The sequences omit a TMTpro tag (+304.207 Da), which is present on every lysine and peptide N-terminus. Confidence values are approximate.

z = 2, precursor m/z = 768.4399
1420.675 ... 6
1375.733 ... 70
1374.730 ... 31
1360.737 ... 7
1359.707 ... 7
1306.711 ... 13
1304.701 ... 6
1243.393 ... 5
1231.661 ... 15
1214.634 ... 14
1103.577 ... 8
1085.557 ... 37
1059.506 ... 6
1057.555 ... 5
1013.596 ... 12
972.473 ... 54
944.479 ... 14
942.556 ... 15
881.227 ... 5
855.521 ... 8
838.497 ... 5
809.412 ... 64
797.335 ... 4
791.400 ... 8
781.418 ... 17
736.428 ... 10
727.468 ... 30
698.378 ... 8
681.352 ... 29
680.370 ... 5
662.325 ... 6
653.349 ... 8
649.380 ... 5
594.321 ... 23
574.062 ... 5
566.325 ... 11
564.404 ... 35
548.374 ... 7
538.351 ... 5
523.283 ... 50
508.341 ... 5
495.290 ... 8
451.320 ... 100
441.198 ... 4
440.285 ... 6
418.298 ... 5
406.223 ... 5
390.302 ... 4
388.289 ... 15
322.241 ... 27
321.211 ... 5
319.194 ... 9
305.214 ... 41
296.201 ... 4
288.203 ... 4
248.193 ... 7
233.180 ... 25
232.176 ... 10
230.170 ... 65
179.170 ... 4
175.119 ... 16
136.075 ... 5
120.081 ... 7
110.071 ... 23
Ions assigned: [(451.32, "y(1)"), (564.40, "y(2)"), (727.47, "y(3)"), (855.52, "y(4)"), (942.56, "y(5)"), (1013.60, "y(6)"), (523.28, "b(1)"), (594.32, "b(2)"), (681.35, "b(3)"), (809.41, "b(4)"), (972.47, "b(5)"), (1085.56, "b(6)"), (838.50, "y(4)-17"), (791.40, "b(4)-18"), (495.29, "a(1)"), (566.33, "a(2)"), (781.42, "a(4)"), (944.48, "a(5)"), (136.08, "immonium Y"), (305.21, "cleaved tag")]
Shortlist: {"W(+31.99)ASQYLK": "90%"}
Chemical formula: C59[13C]14H112N12[15N]4O19
Calculated mass: 1534.8641 Da
Mass error: +0.8 ppm
Intensity explained: 53%
Cleavages seen: 6 of 6
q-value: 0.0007
Order not shown by the fragments: none

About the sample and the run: Sample: Mus musculus. Sample conditions: strain: C57BL/6J; genotype: wild type; mixed in run: ages 6, 15, 24 and 30 months. Proteins were proteolysed with trypsin. MS/MS acquired on Orbitrap Fusion Lumos.